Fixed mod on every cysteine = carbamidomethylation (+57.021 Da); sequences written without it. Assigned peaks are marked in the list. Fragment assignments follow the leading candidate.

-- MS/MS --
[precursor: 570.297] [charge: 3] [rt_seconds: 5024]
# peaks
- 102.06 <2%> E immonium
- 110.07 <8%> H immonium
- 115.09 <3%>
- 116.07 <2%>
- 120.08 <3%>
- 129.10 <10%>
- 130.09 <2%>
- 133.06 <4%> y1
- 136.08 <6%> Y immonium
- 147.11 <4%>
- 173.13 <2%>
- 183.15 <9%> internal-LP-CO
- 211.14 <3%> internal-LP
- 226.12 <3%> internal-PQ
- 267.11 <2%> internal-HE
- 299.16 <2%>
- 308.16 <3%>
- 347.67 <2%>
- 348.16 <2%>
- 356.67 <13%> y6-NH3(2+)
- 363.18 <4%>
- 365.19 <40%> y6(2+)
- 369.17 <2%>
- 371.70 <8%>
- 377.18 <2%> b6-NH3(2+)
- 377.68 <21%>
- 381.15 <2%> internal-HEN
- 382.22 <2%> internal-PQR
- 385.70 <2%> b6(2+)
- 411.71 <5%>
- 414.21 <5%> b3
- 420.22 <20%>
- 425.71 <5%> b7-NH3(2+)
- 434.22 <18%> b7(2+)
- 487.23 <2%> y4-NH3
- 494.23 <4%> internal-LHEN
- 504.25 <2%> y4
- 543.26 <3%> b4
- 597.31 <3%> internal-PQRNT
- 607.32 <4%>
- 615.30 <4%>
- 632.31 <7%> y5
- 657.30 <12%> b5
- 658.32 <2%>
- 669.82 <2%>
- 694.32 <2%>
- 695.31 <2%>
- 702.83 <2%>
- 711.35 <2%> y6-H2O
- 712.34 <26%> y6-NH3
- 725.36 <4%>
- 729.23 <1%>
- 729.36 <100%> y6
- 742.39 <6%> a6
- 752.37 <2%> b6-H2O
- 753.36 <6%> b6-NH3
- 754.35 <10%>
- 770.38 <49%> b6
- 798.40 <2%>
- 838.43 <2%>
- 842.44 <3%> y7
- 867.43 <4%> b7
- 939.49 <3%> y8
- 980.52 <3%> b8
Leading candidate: YLHENLPIPQRNTN
ID confidence: secure, 99%
Mods: none; Monoisotopic mass: 1707.8693 Da; Bonds covered: 9 of 13; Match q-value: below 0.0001; Protein match: Delta-1-pyrroline-5-carboxylate synthase (ALDH18A1, P54886); Position in protein: 782-795; Taxon: Homo sapiens; Stretches of unproven order: Y1-H3, R11-T13

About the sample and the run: organism=Homo sapiens. Proteolysis was carried out with trypsin. Fragmentation technique: HCD.